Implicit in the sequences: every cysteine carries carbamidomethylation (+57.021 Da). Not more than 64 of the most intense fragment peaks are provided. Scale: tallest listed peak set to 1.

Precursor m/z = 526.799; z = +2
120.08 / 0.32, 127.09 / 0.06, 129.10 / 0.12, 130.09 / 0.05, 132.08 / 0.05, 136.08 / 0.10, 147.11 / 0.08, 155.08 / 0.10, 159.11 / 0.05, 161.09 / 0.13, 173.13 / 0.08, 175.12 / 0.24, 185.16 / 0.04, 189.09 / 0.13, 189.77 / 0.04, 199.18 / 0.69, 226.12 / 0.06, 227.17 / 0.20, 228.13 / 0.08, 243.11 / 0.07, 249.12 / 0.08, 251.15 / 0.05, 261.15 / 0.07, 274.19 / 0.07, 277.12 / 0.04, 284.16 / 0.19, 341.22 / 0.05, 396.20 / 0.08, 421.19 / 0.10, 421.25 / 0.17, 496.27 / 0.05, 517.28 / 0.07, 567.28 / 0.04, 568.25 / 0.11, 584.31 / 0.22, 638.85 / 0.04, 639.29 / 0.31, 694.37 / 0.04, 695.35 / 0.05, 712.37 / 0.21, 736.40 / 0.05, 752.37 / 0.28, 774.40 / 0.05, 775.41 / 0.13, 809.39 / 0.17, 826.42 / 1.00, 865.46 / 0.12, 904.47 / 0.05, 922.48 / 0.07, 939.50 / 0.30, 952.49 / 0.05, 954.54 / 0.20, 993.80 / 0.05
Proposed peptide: ILNQYFVR
ID confidence: 0.99
Not ruled out: n/a
Modifications: none
Bonds covered: 7 of 7
Protein: DUF38 domain-containing protein (CELE_T25E12.6, O45820)
Fragment annotation: [(120.08, "immonium F"), (136.08, "immonium Y"), (175.12, "y1"), (199.18, "a2"), (227.17, "b2"), (228.13, "int. LN"), (243.11, "int. NQ"), (274.19, "y2"), (341.22, "b3"), (421.25, "y3"), (584.31, "y4"), (695.35, "y5-NH3"), (712.37, "y5"), (809.39, "y6-NH3"), (826.42, "y6"), (922.48, "y7-NH3"), (939.50, "y7")]

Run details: Organism(s): Caenorhabditis elegans. Experimental condition: material: embryos; treatment: heat stress (26 °C); extract: GFP-Trap immunoprecipitation. Proteins were subjected to digestion with trypsin. Acquired on Orbitrap Exploris 480 with HCD.